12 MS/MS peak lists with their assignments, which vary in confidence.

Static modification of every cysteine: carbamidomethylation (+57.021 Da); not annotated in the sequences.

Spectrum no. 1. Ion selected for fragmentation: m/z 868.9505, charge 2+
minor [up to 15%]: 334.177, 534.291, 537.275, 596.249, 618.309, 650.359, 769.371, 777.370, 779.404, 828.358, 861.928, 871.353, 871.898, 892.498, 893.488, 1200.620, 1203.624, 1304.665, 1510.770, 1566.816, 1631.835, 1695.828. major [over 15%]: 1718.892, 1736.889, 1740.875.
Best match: GLYVTDQEK(hib)LVTER (35%)
Explained peaks:
y12: 1566.82
y10: 1304.67
b3: 334.18
y9: 1203.62
b7: 777.37
b5: 534.29

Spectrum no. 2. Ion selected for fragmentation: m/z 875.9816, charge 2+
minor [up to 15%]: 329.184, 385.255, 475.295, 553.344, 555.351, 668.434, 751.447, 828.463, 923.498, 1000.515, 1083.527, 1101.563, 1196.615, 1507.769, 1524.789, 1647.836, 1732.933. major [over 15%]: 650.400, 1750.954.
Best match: LINK(hib)LCGDTPPAPIR (90%)
Modifications: hydroxyisobutyrylation on K4 | Calculated monoisotopic mass: 1749.9447 Da | Precursor error: +2.2 ppm | Share of listed intensity explained: 93% | Backbone bonds with an ion: 8 of 14 | Protein match: Cubilin (Cubn, Q9JLB4) | Protein's organism: Mus musculus
Explained peaks:
precursor: 1750.95
y6: 650.40
y13: 1524.79
y10: 1083.53
b9: 1101.56
b4: 555.35
b5: 668.43
y9: 923.50
y11: 1196.62
y3: 385.26
y7: 751.45
b8: 1000.52
b6: 828.46
y13-NH3: 1507.77
y5: 553.34
int. NK(hib): 329.18

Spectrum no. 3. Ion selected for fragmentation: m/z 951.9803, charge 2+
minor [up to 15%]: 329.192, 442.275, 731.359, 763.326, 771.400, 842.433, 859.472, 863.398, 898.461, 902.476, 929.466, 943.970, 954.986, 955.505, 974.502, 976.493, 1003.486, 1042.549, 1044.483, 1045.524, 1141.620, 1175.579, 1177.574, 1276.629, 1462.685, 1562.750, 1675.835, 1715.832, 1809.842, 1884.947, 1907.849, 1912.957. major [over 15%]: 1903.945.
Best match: NLLTGETEADPEMIK(hib)R (35%)
Explained peaks:
y6: 859.47
b9: 929.47
y6-NH3: 842.43
y14: 1675.84
y8: 1045.52
y13: 1562.75
y12++: 731.36
b10: 1044.48
b4: 442.28
y7: 974.50

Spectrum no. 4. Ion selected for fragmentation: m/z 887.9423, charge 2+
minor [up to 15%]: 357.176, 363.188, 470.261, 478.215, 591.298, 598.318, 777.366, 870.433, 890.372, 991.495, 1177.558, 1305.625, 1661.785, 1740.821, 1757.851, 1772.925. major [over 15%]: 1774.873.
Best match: LQDLQGEK(hib)DALDSEK (90%)
Modifications: hydroxyisobutyrylation on K8 | Calculated monoisotopic mass: 1773.8632 Da | Precursor error: +3.8 ppm | Share of listed intensity explained: 92% | Backbone bonds with an ion: 9 of 14 | Protein match: Protein diaphanous homolog 1 (Diaph1, O08808) | Protein's organism: Mus musculus
Explained peaks:
precursor: 1774.87
y10: 1177.56
y8: 991.50
b3: 357.18
y7: 777.37
b4: 470.26
y14: 1661.79
b5: 598.32
y11: 1305.63
y5: 591.30
y3: 363.19
y4: 478.22

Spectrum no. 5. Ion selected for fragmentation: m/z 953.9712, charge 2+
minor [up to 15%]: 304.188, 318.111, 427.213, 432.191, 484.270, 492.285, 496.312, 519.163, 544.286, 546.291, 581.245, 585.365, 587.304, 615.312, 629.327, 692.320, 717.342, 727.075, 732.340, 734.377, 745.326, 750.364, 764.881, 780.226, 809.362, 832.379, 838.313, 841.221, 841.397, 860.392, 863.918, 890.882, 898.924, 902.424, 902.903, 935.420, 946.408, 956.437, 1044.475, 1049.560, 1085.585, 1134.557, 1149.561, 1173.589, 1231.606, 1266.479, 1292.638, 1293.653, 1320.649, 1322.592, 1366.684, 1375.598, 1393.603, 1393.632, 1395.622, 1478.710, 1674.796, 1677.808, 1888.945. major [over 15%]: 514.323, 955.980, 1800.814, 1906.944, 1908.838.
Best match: ILMADADGATK(hib)FPDVEK (40%)
Explained peaks:
y5: 587.30
y8: 1049.56
y6: 734.38
b11: 1173.59
y6-NH3: 717.34
y13: 1478.71
b5: 544.29
y11: 1292.64
b12: 1320.65
b6: 615.31
y15-NH3++: 832.38

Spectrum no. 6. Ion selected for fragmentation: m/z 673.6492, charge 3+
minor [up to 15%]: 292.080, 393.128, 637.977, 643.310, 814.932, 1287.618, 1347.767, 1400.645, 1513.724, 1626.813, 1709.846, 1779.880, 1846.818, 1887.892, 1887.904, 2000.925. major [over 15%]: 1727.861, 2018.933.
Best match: MCTLIDK(hib)FDEHDGPVR (35%)
Explained peaks:
precursor: 2018.93
y14: 1727.86
y15: 1887.89
y12: 1513.72
y13: 1626.81
y11: 1400.65
y14-H2O: 1709.85
y10++: 643.31
b2: 292.08
b3: 393.13

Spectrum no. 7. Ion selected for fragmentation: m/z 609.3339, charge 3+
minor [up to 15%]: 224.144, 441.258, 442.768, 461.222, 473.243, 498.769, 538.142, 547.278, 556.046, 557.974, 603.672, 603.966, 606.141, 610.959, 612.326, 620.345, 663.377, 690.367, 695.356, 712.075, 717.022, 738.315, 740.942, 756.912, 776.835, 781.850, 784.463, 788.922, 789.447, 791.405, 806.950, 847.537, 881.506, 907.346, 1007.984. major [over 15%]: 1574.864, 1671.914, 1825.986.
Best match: GPPPRPDLDPKLYFK(hib) (20%); else GPPPRPDLDPK(hib)LYFK (20%)
The doubt is over which residue is modified.
Explained peaks for the first candidate:
y13: 1671.91
precursor: 1825.99
y12: 1574.86
b9++: 473.24
y6: 881.51
y6++: 441.26
a3: 224.14
y13+++: 557.97
y5: 784.46
y7++: 498.77
b14-NH3++: 788.92

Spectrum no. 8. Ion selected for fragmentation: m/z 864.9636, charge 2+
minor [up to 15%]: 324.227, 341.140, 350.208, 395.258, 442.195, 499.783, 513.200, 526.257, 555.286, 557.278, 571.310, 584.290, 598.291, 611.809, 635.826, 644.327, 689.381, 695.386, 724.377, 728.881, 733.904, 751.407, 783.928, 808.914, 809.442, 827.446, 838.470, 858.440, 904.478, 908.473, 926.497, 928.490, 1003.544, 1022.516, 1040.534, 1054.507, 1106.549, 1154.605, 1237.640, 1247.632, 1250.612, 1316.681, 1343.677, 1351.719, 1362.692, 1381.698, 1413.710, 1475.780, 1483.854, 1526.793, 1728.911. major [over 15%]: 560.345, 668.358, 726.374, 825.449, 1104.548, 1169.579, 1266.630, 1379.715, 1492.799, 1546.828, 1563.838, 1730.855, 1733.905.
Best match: HTSSLK(lac)VTNEPILAF (90%)
Modifications: lactylation on K6 | Calculated monoisotopic mass: 1727.9094 Da | Precursor error: +1.9 ppm | Share of listed intensity explained: 71% | Backbone bonds with an ion: 10 of 14 | Protein match: Delta-1-pyrroline-5-carboxylate dehydrogenase, mitochondrial (Aldh4a1, Q8CHT0) | Protein's organism: Mus musculus | Specificity: one end was not made by the enzyme
Explained peaks:
b10: 1169.58
b12: 1379.72
b13: 1492.80
b7: 825.45
b14: 1563.84
b11: 1266.63
b6: 726.37
y5: 560.35
b14-NH3: 1546.83
a12: 1351.72
b13-NH3: 1475.78
y8: 904.48
b8: 926.50
b12-NH3: 1362.69
y3: 350.21
int. PIL: 324.23
b9: 1040.53
precursor: 1728.91
b9-H2O: 1022.52
y6: 689.38
y9: 1003.54
b8-H2O: 908.47
int. TNEP: 442.20
b5: 526.26

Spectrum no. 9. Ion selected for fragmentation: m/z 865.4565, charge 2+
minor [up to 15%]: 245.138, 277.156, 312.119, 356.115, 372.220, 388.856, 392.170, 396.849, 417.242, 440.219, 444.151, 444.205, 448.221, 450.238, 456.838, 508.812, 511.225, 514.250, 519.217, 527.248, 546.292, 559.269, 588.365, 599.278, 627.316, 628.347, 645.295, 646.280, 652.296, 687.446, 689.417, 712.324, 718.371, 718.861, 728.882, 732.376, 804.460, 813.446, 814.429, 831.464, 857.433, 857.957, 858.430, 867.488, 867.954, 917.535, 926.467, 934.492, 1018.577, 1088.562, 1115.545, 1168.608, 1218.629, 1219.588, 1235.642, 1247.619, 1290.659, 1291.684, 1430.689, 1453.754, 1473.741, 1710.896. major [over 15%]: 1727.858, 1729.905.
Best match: YLYSGQTLDTLGGK(hib)K (65%); else YLYSGQTLDTLGGKK(hib) (20%)
The doubt is over which residue is modified.
Protein match: Transforming growth factor-beta-induced protein ig-h3 (Tgfbi, P82198) | Protein's organism: Mus musculus
Explained peaks for the first candidate:
precursor: 1729.91
y13: 1453.75
y6: 689.42
b2: 277.16
y9: 1018.58
y8: 917.54
b3: 440.22
b6: 712.32
y7: 804.46
b8: 926.47
y13-NH3++: 718.86
b4: 527.25
y13-H2O++: 718.37
y5: 588.37

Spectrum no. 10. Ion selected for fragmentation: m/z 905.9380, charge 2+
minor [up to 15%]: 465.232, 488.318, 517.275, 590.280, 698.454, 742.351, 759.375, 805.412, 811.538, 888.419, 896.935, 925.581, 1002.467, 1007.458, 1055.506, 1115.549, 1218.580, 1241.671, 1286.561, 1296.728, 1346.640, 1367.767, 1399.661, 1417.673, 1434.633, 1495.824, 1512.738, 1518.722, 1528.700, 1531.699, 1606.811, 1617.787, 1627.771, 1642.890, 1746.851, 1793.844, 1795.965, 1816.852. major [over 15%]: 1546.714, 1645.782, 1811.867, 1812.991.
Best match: FLEEAK(hib)NHYQAEVF (90%)
Modifications: hydroxyisobutyrylation on K6 | Calculated monoisotopic mass: 1809.8574 Da | Precursor error: +2.3 ppm | Share of listed intensity explained: 30% | Backbone bonds with an ion: 8 of 13 | Specificity: one end was not made by the enzyme
Explained peaks:
b12: 1546.71
b13: 1645.78
b11: 1417.67
a13: 1617.79
b10: 1346.64
a12: 1518.72
b13-H2O: 1627.77
b12-H2O: 1528.70
b5: 590.28
b11-H2O: 1399.66
y8: 1007.46
precursor-H2O++: 896.94
b8: 1055.51
y4: 465.23
b9: 1218.58

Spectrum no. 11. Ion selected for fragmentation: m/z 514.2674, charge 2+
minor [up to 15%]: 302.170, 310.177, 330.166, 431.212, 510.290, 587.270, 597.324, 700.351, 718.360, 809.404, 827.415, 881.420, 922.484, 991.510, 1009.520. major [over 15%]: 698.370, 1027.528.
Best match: K(lac)ETSSLYK (90%)
Modifications: lactylation on K1 | Calculated monoisotopic mass: 1026.5233 Da | Precursor error: -3.0 ppm | Share of listed intensity explained: 93% | Backbone bonds with an ion: 6 of 7 | Protein match: Protein NipSnap homolog 2 (Nipsnap2, O55126) | Protein's organism: Mus musculus
Explained peaks:
precursor: 1027.53
y6: 698.37
y7: 827.42
b6-H2O: 700.35
b2: 330.17
y5: 597.32
b6: 718.36
y7-H2O: 809.40
y2: 310.18
a2: 302.17
b7: 881.42
b5-H2O: 587.27
b3: 431.21
y4: 510.29

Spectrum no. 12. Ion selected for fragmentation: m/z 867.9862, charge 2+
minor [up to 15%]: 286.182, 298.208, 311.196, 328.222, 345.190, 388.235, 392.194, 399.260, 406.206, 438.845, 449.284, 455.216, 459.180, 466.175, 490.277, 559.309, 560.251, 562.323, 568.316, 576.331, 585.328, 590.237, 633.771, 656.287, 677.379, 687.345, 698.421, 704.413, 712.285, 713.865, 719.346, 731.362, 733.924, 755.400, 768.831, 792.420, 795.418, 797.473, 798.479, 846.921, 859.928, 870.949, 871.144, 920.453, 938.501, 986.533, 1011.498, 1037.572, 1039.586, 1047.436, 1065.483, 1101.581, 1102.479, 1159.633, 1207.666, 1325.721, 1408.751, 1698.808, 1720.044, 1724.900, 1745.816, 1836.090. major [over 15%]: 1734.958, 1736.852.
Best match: IK(hib)AEGIVFNTQSTIK (40%)
Explained peaks:
precursor: 1734.96
b3: 399.26
b2: 328.22
b6: 698.42
y6: 677.38
b7: 797.47
y5: 576.33
y8: 938.50
y9: 1037.57
b2-NH3: 311.20
b10: 1159.63
y11: 1207.67
y5-NH3: 559.31
b5: 585.33

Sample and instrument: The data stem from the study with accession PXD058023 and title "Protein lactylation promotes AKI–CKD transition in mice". Sampled organism(s): Mus musculus. Kidney tissue ground in liquid nitrogen and lysed in 8 M urea with deacetylase inhibitors (NAM, TSA). Proteins reduced with DTT, alkylated with iodoacetamide and digested with trypsin. Lactyl-lysine peptides enriched, analysed by LC-MS/MS on a timsTOF Pro. Protease: trypsin. MS/MS acquired on timsTOF Pro. The peak lists were processed by MaxQuant, which moves fragments of known charge to their 1+ m/z.